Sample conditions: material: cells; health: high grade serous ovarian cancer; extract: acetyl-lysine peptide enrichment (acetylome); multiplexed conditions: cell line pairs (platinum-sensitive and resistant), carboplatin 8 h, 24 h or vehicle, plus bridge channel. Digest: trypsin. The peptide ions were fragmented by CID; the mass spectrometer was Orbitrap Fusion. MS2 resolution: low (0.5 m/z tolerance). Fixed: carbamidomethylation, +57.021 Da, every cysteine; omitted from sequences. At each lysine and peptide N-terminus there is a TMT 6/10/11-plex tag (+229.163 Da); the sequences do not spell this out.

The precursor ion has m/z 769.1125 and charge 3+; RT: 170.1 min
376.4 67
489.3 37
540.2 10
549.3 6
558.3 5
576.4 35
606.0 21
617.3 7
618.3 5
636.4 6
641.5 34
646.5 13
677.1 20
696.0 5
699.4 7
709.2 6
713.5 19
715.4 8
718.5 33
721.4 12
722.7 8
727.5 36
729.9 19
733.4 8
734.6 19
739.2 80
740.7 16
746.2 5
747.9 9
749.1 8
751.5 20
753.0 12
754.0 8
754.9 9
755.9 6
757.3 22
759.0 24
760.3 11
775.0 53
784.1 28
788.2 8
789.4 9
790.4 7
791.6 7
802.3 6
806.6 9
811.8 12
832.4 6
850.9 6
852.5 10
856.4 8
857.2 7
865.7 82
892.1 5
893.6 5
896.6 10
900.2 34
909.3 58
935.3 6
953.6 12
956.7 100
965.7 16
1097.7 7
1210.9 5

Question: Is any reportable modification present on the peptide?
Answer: Negative.

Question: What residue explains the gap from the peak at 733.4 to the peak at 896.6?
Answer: A gap of 163.2 fits tyrosine (Y), residue mass 163.1.

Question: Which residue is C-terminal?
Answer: The residue is lysine (K).

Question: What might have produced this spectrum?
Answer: IGVFSYGSGLAATLYSLK (99%)

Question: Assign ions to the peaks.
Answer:
376.4	y(1)
489.3	y(2)
576.4	y(3)
852.5	y(5)
646.5	b(4)
733.4	b(5)
896.6	b(6)
1097.7	b(9)
549.3	b(9)++
1210.9	b(10)
606.0	b(10)++
641.5	b(11)++
727.5	b(13)++
784.1	b(14)++
865.7	b(15)++
909.3	b(16)++
965.7	b(17)++
721.4	y(4)-H2O
715.4	b(5)-H2O
718.5	b(13)-H2O++
775.0	b(14)-H2O++
900.2	b(16)-H2O++
956.7	b(17)-H2O++
677.1	y(11)++ or b(12)++
953.6	y(6) or b(7)

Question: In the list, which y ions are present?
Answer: y1, y2, y3 and y5.

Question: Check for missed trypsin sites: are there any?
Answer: No.

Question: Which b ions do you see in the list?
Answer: b4, b5, b6, b9, b10, b11, b13, b14, b15, b16 and b17.